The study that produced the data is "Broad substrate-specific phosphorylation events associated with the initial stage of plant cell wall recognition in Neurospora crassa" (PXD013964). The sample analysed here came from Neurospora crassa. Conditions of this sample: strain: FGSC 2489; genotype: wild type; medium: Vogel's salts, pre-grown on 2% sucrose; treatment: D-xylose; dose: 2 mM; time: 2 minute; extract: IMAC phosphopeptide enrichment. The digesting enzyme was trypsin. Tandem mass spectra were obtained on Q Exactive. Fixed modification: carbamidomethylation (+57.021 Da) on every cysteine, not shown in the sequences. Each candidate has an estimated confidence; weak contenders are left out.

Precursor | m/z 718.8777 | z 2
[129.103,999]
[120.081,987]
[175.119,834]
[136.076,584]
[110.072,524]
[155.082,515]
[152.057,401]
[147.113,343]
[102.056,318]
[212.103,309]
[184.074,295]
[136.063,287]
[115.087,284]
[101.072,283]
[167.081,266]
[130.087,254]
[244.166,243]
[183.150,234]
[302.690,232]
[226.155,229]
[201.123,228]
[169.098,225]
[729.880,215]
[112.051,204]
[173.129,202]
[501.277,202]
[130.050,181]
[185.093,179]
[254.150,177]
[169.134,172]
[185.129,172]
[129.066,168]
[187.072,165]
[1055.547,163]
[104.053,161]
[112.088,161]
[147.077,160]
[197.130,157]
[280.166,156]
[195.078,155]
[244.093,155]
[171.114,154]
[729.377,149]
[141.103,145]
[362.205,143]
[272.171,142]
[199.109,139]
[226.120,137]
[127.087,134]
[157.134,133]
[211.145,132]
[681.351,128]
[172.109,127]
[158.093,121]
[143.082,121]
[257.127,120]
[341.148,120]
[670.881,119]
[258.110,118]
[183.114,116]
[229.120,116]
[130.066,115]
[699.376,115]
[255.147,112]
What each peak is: a2 101.072, immonium H 110.072, b2 129.066, y1-H2O 129.103, y1-NH3 130.087, y1 147.113, b3 226.120, y3 362.205, y14-H2O++ 681.351, y6 699.376, y10 1055.547
Sequences that fit:
- GAPGVGADLSHINTK - good, 90%
Theoretical neutral mass: 1435.7419 Da
Error: -0.8 ppm
Intensity explained: 22%
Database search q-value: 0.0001
Protein: Malate dehydrogenase (tca-15, Q7S1D6)
Organism: Neurospora crassa
Neutral mass: 1435.741 Da
Residues whose order the peaks leave open: G1-A2, G4-V5, G6-L9, S10-I12, N13-T14